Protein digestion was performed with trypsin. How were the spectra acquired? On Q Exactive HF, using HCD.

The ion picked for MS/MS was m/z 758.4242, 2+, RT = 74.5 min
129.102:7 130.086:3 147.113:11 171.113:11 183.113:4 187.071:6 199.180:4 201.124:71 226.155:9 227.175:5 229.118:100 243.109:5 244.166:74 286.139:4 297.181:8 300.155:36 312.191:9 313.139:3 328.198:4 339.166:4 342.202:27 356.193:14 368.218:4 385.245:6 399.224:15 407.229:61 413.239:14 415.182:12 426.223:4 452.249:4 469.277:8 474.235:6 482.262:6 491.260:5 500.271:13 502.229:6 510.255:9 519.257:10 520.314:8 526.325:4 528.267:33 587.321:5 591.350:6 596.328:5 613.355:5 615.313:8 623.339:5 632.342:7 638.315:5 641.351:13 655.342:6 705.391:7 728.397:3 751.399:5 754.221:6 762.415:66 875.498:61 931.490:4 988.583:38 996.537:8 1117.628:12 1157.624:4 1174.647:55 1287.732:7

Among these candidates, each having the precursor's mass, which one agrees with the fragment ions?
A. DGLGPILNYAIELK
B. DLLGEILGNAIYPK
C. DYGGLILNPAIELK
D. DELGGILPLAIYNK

Select B (DLLGEILGNAIYPK). For the b and y ions, the match counts are 2 for A, 18 for B, 1 for C and 2 for D.

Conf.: confident, 99%
Fragment annotation: {"129.102": "y1-H2O", "130.086": "y1-NH3", "147.113": "y1", "171.113": "int. LG", "187.071": "int. GE", "199.180": "int. LL-CO", "201.124": "a2", "226.155": "y2-H2O", "227.175": "int. LL", "229.118": "b2", "243.109": "int. GNA", "244.166": "y2", "300.155": "int. LGE", "342.202": "b3", "356.193": "int. LGNA", "399.224": "b4", "407.229": "y3", "413.239": "int. LLGE", "500.271": "a5", "510.255": "b5-H2O", "520.314": "y4", "528.267": "b5", "591.350": "y5", "613.355": "a6", "623.339": "b6-H2O", "641.351": "b6", "705.391": "y6", "762.415": "y7", "875.498": "y8", "988.583": "y9", "996.537": "b10", "1117.628": "y10", "1157.624": "y11-NH3", "1174.647": "y11", "1287.732": "y12"}